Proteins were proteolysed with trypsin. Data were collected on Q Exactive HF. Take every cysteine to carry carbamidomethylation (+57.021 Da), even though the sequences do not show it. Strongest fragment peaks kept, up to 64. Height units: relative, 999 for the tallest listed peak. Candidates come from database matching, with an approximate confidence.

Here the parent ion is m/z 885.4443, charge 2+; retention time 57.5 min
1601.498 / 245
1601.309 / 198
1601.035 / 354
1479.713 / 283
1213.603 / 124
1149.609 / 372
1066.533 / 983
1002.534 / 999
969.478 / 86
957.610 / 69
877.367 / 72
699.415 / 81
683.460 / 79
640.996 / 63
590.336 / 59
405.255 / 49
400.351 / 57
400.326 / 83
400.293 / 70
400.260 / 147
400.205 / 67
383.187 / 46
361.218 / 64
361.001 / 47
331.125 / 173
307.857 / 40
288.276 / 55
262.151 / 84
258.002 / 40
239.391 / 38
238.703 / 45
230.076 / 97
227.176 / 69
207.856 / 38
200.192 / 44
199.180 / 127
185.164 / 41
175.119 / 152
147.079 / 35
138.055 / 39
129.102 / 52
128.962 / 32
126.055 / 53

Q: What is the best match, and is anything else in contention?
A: ILTNDFPQYM(+15.99)AVVSR
Confidence: 99%

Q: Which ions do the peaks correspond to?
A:
y9-CH4SO: 1002.534
y9: 1066.533
y10-CH4SO: 1149.609
y13-CH4SO: 1479.713
int. TND: 331.125
y1: 175.119
a2: 199.180
y10: 1213.603
y8: 969.478
y2: 262.151
b2: 227.176
y3: 361.218

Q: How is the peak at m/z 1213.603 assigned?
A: The m/z 1213.603 peak is y10, meaning the last 10 residues (FPQYMAVVSR), charge 1+.

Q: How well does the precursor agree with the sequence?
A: The m/z should be 885.4482 in theory, so the error is -4.4 ppm.